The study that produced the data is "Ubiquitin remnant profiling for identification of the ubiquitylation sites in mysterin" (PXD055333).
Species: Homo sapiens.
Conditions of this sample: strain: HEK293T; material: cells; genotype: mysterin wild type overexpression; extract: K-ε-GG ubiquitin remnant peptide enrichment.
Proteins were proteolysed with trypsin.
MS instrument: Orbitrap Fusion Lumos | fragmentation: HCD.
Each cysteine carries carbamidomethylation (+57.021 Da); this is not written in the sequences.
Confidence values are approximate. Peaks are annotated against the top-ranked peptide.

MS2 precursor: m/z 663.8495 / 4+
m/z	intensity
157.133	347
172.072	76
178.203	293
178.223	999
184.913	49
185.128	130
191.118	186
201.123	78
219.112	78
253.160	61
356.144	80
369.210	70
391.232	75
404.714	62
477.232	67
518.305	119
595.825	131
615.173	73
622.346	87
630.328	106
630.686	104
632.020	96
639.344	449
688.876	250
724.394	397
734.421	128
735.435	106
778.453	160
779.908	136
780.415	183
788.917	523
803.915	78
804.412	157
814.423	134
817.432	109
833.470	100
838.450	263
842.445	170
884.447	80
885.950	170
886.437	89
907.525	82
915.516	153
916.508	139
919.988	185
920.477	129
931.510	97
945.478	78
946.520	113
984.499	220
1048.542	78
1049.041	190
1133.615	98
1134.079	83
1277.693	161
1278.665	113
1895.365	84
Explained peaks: 157.133: a2, 185.128: b2, 369.210: b4-18, 518.305: y3, 595.825: y8^2+, 630.328: y9-18^2+, 639.344: y9^2+, 688.876: y10^2+, 724.394: y11^2+, 778.453: y5, 779.908: y12-18^2+, 780.415: y12-17^2+, 788.917: y12^2+, 814.423: b8, 838.450: y13^2+, 915.516: y6, 919.988: y14^2+, 984.499: y15^2+, 1048.542: y16^2+, 1049.041: y16^2+ iso1, 1277.693: y9
Best candidate: AITTGLQEYVEAVSFQHFIK[GG]TR [0.99]
Molecular formula: C120H186N32O36 | Matched intensity: 48% | Bonds covered: 13 of 21 | Source protein: Translin-associated protein X (TSNAX, Q99598) | Species: Homo sapiens | Stretches of unproven order: A1-I2, T3-L6, F15-Q16, F18-I19, K20-R22